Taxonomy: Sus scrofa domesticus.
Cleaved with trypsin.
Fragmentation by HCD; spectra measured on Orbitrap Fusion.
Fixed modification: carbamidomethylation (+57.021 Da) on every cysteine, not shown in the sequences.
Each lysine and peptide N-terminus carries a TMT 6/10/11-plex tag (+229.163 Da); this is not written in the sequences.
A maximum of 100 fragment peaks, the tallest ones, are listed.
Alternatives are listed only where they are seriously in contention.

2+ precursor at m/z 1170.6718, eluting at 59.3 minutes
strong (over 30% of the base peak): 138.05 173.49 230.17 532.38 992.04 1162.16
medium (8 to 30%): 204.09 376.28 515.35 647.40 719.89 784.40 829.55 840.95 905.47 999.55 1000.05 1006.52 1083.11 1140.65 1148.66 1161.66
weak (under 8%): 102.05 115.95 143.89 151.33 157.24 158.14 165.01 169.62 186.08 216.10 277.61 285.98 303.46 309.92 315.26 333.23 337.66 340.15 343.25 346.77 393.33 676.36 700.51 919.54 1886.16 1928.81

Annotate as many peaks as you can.
102.05 = immonium E | 230.17 = tag ion | 315.26 = a1 | 343.25 = b1 | 376.28 = y1 | 515.35 = y2-NH3 | 532.38 = y2 | 647.40 = y3 | 700.51 = b2 | 829.55 = b3 | 999.55 = y12++ | 1000.05 = y12++ M+1 | 1161.66 = prec-H2O++ | 1162.16 = prec-NH3++

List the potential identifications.
IKELTYQTEEDRK, firm

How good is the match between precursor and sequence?
The error is -0.6 ppm, given a calculated m/z of 1170.6725.

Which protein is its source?
Myosin-7 (MYH7, P79293), residues 1847 to 1859; number of other genes with the same peptide: 21.